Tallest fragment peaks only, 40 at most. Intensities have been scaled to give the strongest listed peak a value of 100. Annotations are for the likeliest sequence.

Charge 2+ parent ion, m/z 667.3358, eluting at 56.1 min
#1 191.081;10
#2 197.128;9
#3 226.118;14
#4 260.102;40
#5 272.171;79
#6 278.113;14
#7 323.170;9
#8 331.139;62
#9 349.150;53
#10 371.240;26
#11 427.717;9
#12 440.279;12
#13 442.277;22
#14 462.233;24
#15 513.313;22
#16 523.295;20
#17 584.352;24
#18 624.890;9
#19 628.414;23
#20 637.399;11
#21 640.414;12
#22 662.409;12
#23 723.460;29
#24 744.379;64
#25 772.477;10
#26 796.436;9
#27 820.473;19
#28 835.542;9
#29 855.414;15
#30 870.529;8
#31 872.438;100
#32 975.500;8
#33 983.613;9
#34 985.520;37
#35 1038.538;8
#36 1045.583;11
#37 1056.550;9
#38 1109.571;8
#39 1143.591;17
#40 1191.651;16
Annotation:
- 272.171: y2+
- 371.240: y3+
- 442.277: y4+
- 513.313: y5+
- 584.352: y6+
- 744.379: y7+
- 872.438: y8+
- 985.520: y9+
- 1056.550: y10+
- 1143.591: y11+
- 191.081: b1+
- 278.113: b2+
- 349.150: b3+
- 462.233: b4+
- 855.414: y8-NH3+
- 260.102: b2-H2O+
- 331.139: b3-H2O+
- 197.128: int VP
Potential peptides: {"(+43.01)-FSAIQC(+57.02)AAAVPR": 0.99}
PTMs: carbamylation on the N-terminus and carbamidomethylation on C6; Precursor error: -2.9 ppm; Matched intensity: 69%; Backbone bonds with an ion: 10 of 11; From protein: DNA polymerase delta subunit 3 (POLD3, Q15054); Protein positions: 132-143; Neutral mass: 1332.657 Da; Stretches of unproven order: P11-R12

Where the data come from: Species: Homo sapiens. Experimental condition: strain: BT-474; material: cultured breast cancer cells; extract: full proteome, hydrophilic strong anion exchange fractionation; fraction: 1. For digestion, trypsin was used. Fragmentation method: HCD.